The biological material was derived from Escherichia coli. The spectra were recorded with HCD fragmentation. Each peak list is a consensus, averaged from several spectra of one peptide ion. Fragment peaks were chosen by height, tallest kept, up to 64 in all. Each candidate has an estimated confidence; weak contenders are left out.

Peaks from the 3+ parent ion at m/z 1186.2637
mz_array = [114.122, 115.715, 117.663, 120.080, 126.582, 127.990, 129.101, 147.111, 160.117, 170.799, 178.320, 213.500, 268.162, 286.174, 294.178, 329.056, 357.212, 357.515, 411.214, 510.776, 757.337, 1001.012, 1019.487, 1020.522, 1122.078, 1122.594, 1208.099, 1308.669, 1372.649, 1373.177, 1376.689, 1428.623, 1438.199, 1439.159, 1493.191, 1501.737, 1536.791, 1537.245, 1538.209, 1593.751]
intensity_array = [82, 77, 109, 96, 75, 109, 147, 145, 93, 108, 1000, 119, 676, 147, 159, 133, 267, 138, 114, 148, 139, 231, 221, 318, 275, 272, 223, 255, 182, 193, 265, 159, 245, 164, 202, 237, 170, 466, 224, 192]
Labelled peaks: 120.080 -> immonium F; 129.101 -> y1-H2O; 147.111 -> y1; 268.162 -> b3-H2O; 286.174 -> b3; 294.178 -> y2; 357.212 -> b4; 510.776 -> y9^2+; 1001.012 -> y18^2+; 1020.522 -> y9; 1122.078 -> y20^2+; 1122.594 -> y20^2+ 13C; 1208.099 -> y22^2+; 1372.649 -> y25^2+; 1376.689 -> y12; 1428.623 -> b14; 1536.791 -> y28^2+
Proposed peptides: {"ATIAQAQEESLGDNKPADDLLNLEGVDRDLAFK": 0.90}
PTMs: none | Elemental formula: C152H246N42O56 | Calculated monoisotopic mass: 3555.7693 Da | Backbone bonds with an ion: 12 of 32 | Organism: Escherichia coli | Order not fixed by the main ion series: A1-I3, A6-E8, E9-L11, G12-D13, P16-L21, N22-E24, G25-A31